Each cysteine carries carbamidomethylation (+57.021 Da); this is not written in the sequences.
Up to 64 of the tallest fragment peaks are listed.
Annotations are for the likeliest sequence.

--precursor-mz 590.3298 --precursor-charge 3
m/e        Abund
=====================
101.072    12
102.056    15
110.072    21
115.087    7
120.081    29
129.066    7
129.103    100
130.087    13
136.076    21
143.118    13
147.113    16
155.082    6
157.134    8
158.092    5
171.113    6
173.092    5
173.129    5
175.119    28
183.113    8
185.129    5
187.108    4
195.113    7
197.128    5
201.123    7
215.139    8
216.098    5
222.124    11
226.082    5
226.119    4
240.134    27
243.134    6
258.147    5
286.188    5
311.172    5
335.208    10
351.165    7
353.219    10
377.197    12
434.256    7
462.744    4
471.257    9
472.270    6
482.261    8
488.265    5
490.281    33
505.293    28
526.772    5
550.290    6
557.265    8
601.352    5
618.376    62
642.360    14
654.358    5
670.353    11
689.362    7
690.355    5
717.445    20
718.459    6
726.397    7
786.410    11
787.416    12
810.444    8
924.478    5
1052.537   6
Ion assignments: 147.113 (y1), 434.256 (y3), 505.293 (y4), 618.376 (y5), 717.445 (y6), 240.134 (b2), 353.219 (b3), 482.261 (b4), 924.478 (b8), 462.744 (b8^2), 1052.537 (b9), 526.772 (b9^2), 129.103 (y1-H2O), 130.087 (y1-NH3), 286.188 (y2-NH3), 488.265 (y4-NH3), 601.352 (y5-NH3), 222.124 (b2-H2O), 335.208 (b3-H2O), 472.270 (internal LAMR), 101.072 (immonium Q), 102.056 (immonium E)
Interpretation: [-17.0265]-QKLEKAENQVLAMRK, 99%
Modified residues: cyclisation to pyroglutamate on the N-terminus; Chemical formula: C76H133N23O23S; Calculated monoisotopic mass: 1767.9665 Da; Matched intensity: 49%; Protein match: B-cell receptor-associated protein 31 (BCAP31, P51572); Taxon: Homo sapiens

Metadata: Sample origin: Homo sapiens. The study maps proteome changes in primary human peripheral blood mononuclear cells upon inflammatory stimulation and subsequent dexamethasone treatment. This dataset holds the cytoplasmic protein fraction of untreated control cells from three donors, each analysed as four subsamples with two runs each. Sample details: material: peripheral blood mononuclear cells; treatment: untreated control; extract: cytoplasmic proteins; method: LC-MS/MS, Q Exactive. The protease here was trypsin. MS/MS fragmentation: HCD.